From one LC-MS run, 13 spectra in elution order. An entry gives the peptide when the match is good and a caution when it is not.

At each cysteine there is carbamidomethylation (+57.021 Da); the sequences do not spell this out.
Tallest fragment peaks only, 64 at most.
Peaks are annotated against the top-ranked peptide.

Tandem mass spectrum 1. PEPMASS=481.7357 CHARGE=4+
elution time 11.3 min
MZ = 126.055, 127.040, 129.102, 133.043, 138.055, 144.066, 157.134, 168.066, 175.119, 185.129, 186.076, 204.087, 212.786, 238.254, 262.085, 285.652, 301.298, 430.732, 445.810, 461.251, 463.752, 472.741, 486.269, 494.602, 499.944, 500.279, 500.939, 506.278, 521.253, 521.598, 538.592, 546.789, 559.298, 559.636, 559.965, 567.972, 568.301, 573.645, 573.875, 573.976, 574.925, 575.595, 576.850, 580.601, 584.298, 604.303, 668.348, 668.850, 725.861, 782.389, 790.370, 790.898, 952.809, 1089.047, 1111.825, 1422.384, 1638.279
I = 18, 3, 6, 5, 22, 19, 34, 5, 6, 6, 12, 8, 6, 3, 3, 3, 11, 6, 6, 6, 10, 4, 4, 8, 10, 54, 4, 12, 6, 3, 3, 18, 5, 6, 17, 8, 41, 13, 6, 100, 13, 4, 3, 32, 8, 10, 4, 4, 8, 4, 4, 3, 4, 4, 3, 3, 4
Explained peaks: 175.119 y1, 461.251 y7(2+), 546.789 y9(2+), 604.303 y10(2+), 668.348 y11(2+), 725.861 y12(2+), 790.370 y13(2+), 580.601 y14(3+), 185.129 b2, 157.134 a2, 133.043 C(cam) immonium, 668.850 y11(2+) M+1
Top hit: AICEN[+0.9840]KN[+0.9840]GNPHRENLR, 98%
Modifications: deamidation on N5 and deamidation on N7; Molecular formula: C77H126N28O28S; Bonds covered: 8 of 15; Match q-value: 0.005

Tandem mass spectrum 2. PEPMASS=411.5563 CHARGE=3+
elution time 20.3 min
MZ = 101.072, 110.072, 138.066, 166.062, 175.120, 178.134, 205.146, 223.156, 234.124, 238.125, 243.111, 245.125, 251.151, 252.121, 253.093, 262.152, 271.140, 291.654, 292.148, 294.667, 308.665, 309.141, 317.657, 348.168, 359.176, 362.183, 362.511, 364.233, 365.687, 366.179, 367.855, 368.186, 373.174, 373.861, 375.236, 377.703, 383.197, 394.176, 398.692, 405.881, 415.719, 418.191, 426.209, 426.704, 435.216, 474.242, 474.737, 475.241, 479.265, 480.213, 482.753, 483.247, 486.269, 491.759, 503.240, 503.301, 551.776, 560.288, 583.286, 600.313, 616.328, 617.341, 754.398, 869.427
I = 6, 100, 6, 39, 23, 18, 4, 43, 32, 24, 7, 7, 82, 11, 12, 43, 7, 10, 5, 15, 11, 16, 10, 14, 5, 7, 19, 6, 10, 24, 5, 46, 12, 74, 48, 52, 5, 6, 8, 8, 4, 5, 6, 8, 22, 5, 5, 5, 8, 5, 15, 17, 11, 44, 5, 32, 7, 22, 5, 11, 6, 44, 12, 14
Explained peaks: 175.120 y1, 262.152 y2, 375.236 y3, 617.341 y5, 754.398 y6, 377.703 y6(2+), 869.427 y7, 435.216 y7(2+), 491.759 y8(2+), 560.288 y9(2+), 373.861 y9(3+), 251.151 b2, 364.233 b3, 479.265 b4, 616.328 b5, 308.665 b5(2+), 365.687 b6(2+), 245.125 y2-17, 486.269 y4-17, 600.313 y5-17, 426.209 y7-18(2+), 426.704 y7-17(2+), 482.753 y8-18(2+), 483.247 y8-17(2+), 551.776 y9-17(2+), 223.156 a2, 405.881 p-17(3+), 243.111 int(NQ), 253.093 int(DH), 366.179 int(HLD), 503.240 int(HLDH), 101.072 Q immonium, 110.072 H immonium
Top hit: LHLDHNQISR, 99%
Modifications: none; Molecular formula: C52H85N19O16; Bonds covered: 9 of 9; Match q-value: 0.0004

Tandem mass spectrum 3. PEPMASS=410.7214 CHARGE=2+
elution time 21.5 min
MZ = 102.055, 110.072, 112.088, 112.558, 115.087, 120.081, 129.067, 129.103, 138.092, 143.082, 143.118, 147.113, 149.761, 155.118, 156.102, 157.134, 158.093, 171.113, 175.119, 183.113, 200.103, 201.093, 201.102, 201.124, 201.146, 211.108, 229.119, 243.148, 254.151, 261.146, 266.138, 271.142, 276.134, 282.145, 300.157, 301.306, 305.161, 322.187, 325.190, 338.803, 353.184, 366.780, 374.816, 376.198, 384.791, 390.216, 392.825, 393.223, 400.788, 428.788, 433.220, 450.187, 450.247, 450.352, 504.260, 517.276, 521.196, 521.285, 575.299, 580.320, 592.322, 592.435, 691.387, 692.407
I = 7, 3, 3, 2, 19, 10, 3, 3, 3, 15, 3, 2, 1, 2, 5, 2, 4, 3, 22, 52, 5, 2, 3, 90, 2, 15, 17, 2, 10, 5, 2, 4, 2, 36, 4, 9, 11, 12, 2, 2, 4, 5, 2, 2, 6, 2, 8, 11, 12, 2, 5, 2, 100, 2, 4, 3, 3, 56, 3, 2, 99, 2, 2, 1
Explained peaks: 175.119 y1, 322.187 y2, 393.223 y3, 450.247 y4, 521.285 y5, 261.146 y5(2+), 592.322 y6, 691.387 y7, 229.119 b2, 300.157 b3, 158.093 y1-17, 305.161 y2-17, 376.198 y3-17, 433.220 y4-17, 504.260 y5-17, 575.299 y6-17, 211.108 b2-18, 282.145 b3-18, 353.184 b4-18, 102.055 a1, 201.124 a2, 115.087 int(AA-28), 129.067 int(AG), 143.082 int(AA), 143.118 int(VA-28), 171.113 int(VA), 200.103 int(AAG), 271.142 int(AAGA), 276.134 int(GAF), 112.088 R-17 immonium, 120.081 F immonium
Top hit: EVAAGAFR, 99%
Modifications: none; Molecular formula: C36H57N11O11; Bonds covered: 7 of 7; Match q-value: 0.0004

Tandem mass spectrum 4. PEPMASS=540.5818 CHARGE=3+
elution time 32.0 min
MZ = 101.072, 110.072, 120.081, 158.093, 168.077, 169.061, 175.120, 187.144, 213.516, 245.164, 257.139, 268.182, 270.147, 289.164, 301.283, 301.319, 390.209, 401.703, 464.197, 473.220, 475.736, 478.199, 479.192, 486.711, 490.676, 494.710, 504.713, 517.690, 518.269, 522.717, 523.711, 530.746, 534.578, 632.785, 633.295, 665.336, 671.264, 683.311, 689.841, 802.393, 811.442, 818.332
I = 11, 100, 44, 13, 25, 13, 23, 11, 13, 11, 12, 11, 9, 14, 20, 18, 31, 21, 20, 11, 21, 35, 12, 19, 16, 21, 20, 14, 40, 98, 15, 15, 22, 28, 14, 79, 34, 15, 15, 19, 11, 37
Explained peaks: 175.120 y1, 289.164 y3, 390.209 y4, 518.269 y5, 665.336 y6, 802.393 y7, 401.703 y7(2+), 632.785 y11(2+), 683.311 y12(2+), 671.264 b7, 818.332 b8, 478.199 b9(2+), 530.746 y9-18(2+), 168.077 b2-18, 169.061 b2-17, 101.072 a1, 158.093 a2, 534.578 p-18(3+), 110.072 H immonium, 120.081 F immonium
Top hit: QGS[-18.0106]TGEEFHFQTGGR, 75%; alternatively QGST[-18.0106]GEEFHFQTGGR, 10%
Same sequence; the site is what is uncertain.

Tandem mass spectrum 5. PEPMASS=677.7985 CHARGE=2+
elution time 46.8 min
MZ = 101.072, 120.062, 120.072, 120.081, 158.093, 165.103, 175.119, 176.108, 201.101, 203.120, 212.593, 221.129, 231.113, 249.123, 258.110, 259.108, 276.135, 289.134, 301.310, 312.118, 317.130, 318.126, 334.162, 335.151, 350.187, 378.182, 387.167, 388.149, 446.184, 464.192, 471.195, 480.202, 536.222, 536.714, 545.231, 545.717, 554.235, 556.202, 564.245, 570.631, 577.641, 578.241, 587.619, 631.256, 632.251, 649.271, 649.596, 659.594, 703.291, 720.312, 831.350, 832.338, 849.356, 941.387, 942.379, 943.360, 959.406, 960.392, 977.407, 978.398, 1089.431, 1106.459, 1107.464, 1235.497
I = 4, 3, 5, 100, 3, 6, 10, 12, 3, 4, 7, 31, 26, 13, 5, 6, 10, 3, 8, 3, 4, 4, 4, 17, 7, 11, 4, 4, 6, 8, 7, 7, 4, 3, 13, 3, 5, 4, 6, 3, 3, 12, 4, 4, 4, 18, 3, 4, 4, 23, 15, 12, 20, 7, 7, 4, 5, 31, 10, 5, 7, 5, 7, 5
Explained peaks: -
Top hit: no reliable match

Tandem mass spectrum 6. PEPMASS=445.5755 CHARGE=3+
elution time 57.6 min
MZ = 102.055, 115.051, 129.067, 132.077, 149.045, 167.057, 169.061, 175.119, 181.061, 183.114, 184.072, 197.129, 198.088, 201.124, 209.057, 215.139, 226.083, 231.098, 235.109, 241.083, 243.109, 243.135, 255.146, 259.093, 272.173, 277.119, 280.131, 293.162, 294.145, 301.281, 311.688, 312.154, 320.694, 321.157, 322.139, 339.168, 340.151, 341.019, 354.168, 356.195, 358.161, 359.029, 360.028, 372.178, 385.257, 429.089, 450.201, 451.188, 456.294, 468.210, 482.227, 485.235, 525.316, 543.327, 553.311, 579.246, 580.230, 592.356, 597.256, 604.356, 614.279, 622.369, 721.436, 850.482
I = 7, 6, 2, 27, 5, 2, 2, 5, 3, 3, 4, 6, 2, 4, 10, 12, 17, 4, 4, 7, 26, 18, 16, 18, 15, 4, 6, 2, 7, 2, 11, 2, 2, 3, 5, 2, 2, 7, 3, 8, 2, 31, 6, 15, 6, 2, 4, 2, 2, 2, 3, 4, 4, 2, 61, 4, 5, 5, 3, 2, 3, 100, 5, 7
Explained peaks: -
Top hit: no peptide assigned

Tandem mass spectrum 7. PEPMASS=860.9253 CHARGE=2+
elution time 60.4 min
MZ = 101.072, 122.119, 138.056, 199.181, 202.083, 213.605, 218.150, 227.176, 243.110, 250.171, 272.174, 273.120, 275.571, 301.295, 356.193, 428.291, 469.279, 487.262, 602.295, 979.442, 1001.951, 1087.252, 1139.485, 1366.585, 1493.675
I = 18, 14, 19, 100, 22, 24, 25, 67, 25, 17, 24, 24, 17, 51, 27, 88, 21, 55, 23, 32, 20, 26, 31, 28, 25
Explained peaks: 272.174 y2, 487.262 y4, 602.295 y5, 979.442 y8, 1139.485 y9, 1366.585 y11, 227.176 b2, 469.279 b4, 199.181 a2, 243.110 int(QN), 356.193 int(IQN), 101.072 Q immonium
Top hit: IIQNICTEFN[+0.9840]SQPR, 98%
Modifications: deamidation on N10; Molecular formula: C73H117N21O25S; Bonds covered: 8 of 13; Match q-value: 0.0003

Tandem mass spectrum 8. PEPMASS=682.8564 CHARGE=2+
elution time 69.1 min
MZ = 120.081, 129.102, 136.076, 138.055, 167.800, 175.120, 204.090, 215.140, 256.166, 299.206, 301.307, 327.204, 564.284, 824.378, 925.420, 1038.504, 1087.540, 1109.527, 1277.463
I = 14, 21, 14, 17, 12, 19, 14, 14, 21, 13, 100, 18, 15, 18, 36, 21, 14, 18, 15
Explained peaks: 175.120 y1, 824.378 y6, 925.420 y7, 1038.504 y8, 256.166 b3, 327.204 b4, 129.102 a2, 299.206 a4, 215.140 int(LT), 120.081 F immonium
Top hit: VGVALTFNCVER, 90%
Modifications: only the fixed ones; Molecular formula: C59H97N17O18S; Bonds covered: 5 of 11; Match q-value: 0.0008

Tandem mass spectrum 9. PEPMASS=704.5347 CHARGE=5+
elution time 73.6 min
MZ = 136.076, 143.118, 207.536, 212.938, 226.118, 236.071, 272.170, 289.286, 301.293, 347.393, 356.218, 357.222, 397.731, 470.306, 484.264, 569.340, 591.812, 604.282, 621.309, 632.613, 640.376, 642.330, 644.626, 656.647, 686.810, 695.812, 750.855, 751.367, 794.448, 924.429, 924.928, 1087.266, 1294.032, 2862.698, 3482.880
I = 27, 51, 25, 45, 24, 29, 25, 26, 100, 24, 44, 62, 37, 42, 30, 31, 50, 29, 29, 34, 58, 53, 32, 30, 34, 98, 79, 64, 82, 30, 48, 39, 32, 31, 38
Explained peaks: -
Top hit: unidentified

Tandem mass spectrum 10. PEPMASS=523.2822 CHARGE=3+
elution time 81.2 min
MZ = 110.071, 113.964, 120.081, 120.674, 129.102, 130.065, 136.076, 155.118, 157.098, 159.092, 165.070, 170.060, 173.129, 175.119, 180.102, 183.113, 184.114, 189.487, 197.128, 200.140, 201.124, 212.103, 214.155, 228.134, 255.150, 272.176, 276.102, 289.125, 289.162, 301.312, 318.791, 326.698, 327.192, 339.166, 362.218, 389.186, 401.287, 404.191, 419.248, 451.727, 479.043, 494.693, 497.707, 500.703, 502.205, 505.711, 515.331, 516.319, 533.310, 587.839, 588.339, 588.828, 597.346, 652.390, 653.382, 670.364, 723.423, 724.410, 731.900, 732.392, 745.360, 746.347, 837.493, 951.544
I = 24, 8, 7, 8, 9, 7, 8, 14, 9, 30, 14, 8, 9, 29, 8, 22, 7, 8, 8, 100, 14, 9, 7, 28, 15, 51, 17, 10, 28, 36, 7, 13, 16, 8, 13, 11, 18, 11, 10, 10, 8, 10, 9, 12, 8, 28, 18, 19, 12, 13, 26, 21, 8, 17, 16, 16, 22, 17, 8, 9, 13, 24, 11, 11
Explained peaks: 175.119 y1, 401.287 y3, 516.319 y4, 653.382 y5, 327.192 y5(2+), 724.410 y6, 837.493 y7, 419.248 y7(2+), 533.310 y9(2+), 597.346 y10(2+), 228.134 b2, 588.828 y10-17(2+), 200.140 a2, 389.186 int(LM[+15.9949]Q), 110.071 H immonium
Top hit: NLM[+15.9949]QLN[+0.9840]LAHN[+0.9840]ILR, 30%; alternatively NLM[+15.9949]Q[+0.9840]LNLAHN[+0.9840]ILR, 20%; alternatively N[+0.9840]LM[+15.9949]QLNLAHN[+0.9840]ILR, 15%; alternatively NLM[+15.9949]Q[+0.9840]LN[+0.9840]LAHNILR, 10%
Same sequence; the site is what is uncertain.

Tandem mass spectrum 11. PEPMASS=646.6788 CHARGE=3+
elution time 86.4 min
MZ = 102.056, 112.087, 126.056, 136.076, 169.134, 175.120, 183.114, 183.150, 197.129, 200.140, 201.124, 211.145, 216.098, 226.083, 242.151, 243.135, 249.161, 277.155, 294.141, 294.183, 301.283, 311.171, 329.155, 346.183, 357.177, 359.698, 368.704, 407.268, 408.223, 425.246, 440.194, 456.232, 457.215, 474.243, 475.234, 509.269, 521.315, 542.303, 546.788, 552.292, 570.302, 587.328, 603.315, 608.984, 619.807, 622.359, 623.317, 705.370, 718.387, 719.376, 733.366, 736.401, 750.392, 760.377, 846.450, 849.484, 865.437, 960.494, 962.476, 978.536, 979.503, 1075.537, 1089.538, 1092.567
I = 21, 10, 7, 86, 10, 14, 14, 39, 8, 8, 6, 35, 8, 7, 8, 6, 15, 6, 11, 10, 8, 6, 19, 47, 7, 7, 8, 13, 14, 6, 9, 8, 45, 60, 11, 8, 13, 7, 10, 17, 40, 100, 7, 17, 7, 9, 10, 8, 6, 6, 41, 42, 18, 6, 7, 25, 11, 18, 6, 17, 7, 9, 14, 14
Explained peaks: 175.120 y1, 346.183 y3, 457.215 y4, 570.302 y5, 733.366 y6, 846.450 y7, 960.494 y8, 1089.538 y9, 608.984 y16(3+), 211.145 b2, 407.268 b4, 521.315 b5, 622.359 b6, 736.401 b7, 849.484 b8, 978.536 b9, 1092.567 b10, 329.155 y3-17, 440.194 y4-17, 718.387 b7-18, 719.376 b7-17, 1075.537 b10-17, 183.150 a2, 169.134 int(PV-28), 197.129 int(PV), 216.098 int(NT), 243.135 int(LE), 249.161 int(LY-28), 277.155 int(LY), 294.183 int(PPV), 311.171 int(PVN), 357.177 int(NLE), 408.223 int(PPVN), 623.317 int(PPVNTN), 102.056 E immonium, 112.087 R-17 immonium, 136.076 Y immonium
Top hit: IPPVNTNLENLYLQ[-17.0265]GNR, 35%; alternatively IPPVNTNLEN[-17.0265]LYLQGNR, 5%; alternatively IPPVNTNLENLYLQGN[-17.0265]R, 5%
Same sequence; the site is what is uncertain.

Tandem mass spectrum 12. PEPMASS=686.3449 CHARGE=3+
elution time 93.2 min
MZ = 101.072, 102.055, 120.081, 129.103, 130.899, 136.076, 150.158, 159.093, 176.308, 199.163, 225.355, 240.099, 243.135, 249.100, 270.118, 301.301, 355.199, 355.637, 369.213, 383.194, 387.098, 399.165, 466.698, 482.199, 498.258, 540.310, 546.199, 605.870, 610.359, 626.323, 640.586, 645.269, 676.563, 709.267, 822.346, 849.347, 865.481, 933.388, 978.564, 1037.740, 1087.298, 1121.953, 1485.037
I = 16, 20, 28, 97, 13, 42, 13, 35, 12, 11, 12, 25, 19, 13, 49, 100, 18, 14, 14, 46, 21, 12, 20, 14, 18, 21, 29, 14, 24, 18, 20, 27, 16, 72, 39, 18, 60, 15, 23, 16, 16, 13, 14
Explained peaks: 270.118 y2, 399.165 y3, 546.199 y4, 709.267 y5, 822.346 y6, 610.359 b6, 865.481 b9, 978.564 b10, 482.199 y4-64, 645.269 y5-64, 933.388 y7-17, 466.698 y7-18(2+), 355.199 int(GLPS), 369.213 int(LPSA), 383.194 int(PDGL), 498.258 int(PSALE), 101.072 Q immonium, 102.055 E immonium, 136.076 Y immonium
Top hit: KVPDGLPSALEQLYM[+15.9949]EHN, 90%
Modifications: oxidation on M15; Molecular formula: C90H141N23O30S; Bonds covered: 8 of 17; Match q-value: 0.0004

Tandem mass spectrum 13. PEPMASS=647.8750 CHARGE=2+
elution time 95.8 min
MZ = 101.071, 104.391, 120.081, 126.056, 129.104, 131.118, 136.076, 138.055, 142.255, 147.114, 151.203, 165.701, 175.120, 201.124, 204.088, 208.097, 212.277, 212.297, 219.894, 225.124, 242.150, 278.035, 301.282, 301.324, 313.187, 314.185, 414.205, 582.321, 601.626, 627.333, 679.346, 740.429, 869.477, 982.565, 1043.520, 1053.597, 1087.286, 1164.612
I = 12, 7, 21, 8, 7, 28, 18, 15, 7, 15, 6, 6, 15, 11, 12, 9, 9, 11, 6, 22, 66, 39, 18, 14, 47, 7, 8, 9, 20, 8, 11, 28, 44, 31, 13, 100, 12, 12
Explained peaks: 175.120 y1, 740.429 y6, 869.477 y7, 982.565 y8, 1053.597 y9, 242.150 b2, 313.187 b3, 1164.612 y10-17, 582.321 y10-18(2+), 225.124 b2-17, 101.071 Q immonium
Top hit: IQAIELED[-18.0106]LLR, 50%; alternatively IQAIELE[-18.0106]DLLR, 35%
Same sequence; the site is what is uncertain.

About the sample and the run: The sample material stems from Homo sapiens. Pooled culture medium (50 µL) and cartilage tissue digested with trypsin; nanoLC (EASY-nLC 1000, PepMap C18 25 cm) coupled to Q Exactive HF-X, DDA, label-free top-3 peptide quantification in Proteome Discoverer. enzyme=trypsin. The fragmentation method was HCD, and the measurements were made on Q Exactive HF-X.